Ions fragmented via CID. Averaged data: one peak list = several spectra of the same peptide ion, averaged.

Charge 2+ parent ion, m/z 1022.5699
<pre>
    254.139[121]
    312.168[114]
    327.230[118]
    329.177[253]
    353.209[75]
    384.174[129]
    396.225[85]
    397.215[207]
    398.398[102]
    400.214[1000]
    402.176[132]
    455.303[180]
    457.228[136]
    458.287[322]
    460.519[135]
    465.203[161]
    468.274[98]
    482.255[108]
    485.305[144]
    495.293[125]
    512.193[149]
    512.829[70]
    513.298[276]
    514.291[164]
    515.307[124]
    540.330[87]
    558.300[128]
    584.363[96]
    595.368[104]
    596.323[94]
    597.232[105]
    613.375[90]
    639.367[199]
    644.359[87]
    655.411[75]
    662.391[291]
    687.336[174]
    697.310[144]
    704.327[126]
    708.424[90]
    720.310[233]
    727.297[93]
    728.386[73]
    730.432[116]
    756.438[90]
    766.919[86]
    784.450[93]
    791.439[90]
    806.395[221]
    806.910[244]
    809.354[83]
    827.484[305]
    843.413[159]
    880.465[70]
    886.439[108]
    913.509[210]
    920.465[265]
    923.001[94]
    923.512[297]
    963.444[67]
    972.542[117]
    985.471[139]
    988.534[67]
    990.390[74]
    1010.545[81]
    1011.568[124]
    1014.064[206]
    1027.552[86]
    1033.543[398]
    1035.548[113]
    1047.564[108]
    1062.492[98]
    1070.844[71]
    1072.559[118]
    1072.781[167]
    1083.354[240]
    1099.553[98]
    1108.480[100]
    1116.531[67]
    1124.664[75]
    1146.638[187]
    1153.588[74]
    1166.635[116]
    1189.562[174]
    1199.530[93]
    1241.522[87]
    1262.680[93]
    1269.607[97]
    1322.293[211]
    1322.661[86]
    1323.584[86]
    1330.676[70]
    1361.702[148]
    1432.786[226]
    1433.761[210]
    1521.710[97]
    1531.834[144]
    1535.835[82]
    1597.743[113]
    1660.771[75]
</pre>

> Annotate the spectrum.
y4 (458.287) | y5 (515.307) | y6 (662.391) | y7 (791.439) | y8 (920.465) | y9 (1033.543) | y10 (1146.638) | y12 (1361.702) | y13 (1432.786) | y14 (1531.834) | b3 (329.177) | b4 (400.214) | b5 (513.298) | b8 (784.450) | b10 (1011.568) | b11 (1124.664) | y6-H2O (644.359) | y17-H2O²⁺ (913.509) | b5-H2O (495.293) | b9-H2O (880.465) | a5 (485.305) | precursor-NH3²⁺ (1014.064)

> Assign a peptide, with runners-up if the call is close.
1. TVQAIVATNLIEEFGPTLK 99%

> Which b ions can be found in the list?
b3, b4, b5, b8, b10 and b11.

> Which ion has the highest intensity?
Peak m/z 400.214 -> b4: the first 4 residues (TVQA), charge 1+.

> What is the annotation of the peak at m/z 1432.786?
It is y13 at m/z 1432.786: the last 13 residues (ATNLIEEFGPTLK), charge 1+.

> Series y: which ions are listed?
y4, y5, y6, y7, y8, y9, y10, y12, y13 and y14.